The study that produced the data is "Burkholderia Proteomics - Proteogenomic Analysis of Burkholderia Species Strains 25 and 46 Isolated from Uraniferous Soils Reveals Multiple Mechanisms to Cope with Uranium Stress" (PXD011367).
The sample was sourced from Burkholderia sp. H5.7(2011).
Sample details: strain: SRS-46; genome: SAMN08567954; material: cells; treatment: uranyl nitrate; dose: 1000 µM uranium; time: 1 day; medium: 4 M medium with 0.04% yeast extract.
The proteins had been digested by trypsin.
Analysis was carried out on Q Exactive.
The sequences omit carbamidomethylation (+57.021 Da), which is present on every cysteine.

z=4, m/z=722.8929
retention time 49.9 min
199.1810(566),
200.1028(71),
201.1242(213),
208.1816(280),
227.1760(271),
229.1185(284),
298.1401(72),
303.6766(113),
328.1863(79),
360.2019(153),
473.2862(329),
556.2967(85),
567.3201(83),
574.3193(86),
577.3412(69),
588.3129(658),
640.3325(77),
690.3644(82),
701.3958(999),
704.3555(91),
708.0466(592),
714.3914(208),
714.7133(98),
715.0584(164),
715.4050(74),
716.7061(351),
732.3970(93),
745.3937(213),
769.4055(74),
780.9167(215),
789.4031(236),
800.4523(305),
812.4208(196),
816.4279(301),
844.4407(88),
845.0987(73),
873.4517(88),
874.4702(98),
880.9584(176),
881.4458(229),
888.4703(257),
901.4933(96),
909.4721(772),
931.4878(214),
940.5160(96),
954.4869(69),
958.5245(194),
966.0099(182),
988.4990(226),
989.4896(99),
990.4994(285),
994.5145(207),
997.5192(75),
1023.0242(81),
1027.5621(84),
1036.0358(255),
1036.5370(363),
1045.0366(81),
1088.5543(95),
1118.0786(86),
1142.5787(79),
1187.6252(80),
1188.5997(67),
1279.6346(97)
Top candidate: YRDLLAAQPNHPLAAEGLGTVLDLQGR
Chance of being right: 99%
Mods: none
Error: +4.2 ppm
Share of listed intensity explained: 61%
Neutral mass: 2887.542 Da
Residues the ladder does not order: Y1-A6, A7-Q8, P9-N10, P12-L13, Q25-R27
Labelled peaks:
199.1810(566) int LL-CO,
200.1028(71) int AQ,
201.1242(213) none,
208.1816(280) none,
227.1760(271) int LL,
229.1185(284) int DL,
298.1401(72) none,
303.6766(113) none,
328.1863(79) int VLD,
360.2019(153) y_3,
473.2862(329) y_4,
556.2967(85) y_11-NH3++,
567.3201(83) none,
574.3193(86) none,
577.3412(69) none,
588.3129(658) y_5,
640.3325(77) b_11++,
690.3644(82) none,
701.3958(999) y_6,
704.3555(91) none,
708.0466(592) none,
714.3914(208) b_6-H2O,
714.7133(98) none,
715.0584(164) none,
715.4050(74) none,
716.7061(351) none,
732.3970(93) b_6,
745.3937(213) b_13++,
769.4055(74) none,
780.9167(215) b_14++,
789.4031(236) none,
800.4523(305) y_7,
812.4208(196) none,
816.4279(301) b_15++,
844.4407(88) none,
845.0987(73) none,
873.4517(88) none,
874.4702(98) none,
880.9584(176) b_16++,
881.4458(229) none,
888.4703(257) none,
901.4933(96) y_8,
909.4721(772) b_17++,
931.4878(214) b_8,
940.5160(96) y_9-H2O,
954.4869(69) none,
958.5245(194) y_9,
966.0099(182) b_18++,
988.4990(226) none,
989.4896(99) none,
990.4994(285) none,
994.5145(207) b_19++,
997.5192(75) none,
1023.0242(81) none,
1027.5621(84) none,
1036.0358(255) b_20-H2O++,
1036.5370(363) b_20-NH3++,
1045.0366(81) b_20++,
1088.5543(95) none,
1118.0786(86) none,
1142.5787(79) b_10,
1187.6252(80) none,
1188.5997(67) none,
1279.6346(97) b_11